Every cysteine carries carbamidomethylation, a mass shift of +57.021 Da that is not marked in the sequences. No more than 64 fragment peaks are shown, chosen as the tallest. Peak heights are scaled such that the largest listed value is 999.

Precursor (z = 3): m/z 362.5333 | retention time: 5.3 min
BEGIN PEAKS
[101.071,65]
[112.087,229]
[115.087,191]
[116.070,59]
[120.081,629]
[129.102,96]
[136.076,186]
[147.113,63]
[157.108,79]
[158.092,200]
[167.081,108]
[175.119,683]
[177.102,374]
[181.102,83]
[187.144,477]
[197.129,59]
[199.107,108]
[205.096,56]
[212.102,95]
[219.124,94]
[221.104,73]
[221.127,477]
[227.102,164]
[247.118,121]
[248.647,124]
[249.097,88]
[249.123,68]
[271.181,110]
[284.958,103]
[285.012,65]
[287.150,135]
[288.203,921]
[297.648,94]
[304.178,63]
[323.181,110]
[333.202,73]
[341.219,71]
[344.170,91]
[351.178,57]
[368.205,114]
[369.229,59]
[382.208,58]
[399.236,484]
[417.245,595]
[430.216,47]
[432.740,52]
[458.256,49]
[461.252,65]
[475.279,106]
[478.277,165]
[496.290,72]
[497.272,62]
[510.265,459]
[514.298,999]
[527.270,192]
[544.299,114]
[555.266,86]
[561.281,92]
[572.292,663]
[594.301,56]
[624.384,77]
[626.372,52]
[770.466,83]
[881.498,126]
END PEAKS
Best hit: GFRPNPELR
Match confidence: 0.99
Formula: C48H76N16O13
Precursor mass error: +0.3 ppm
Backbone bonds with an ion: 6 of 8
Interpreted peaks:
- y1, 175.119
- y2, 288.203
- y3, 417.245
- y4, 514.298
- y7, 881.498
- b2, 205.096
- b3++, 181.102
- b5, 572.292
- y1-H2O, 157.108
- y1-NH3, 158.092
- y3-H2O, 399.236
- y4-H2O, 496.290
- y4-NH3, 497.272
- y4-H2O++, 248.647
- y7-NH3++, 432.740
- b3-NH3, 344.170
- b5-NH3, 555.266
- a2, 177.102
- a3, 333.202
- a5, 544.299
- internal PE-CO, 199.107
- internal PN, 212.102
- internal PE, 227.102
- internal FR, 304.178
- internal RPN, 368.205
- Imm-R-NH3, 112.087
- Imm-F, 120.081

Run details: Experimental condition: material: cells. The proteins had been digested by trypsin. Instrument used: Orbitrap Fusion Lumos.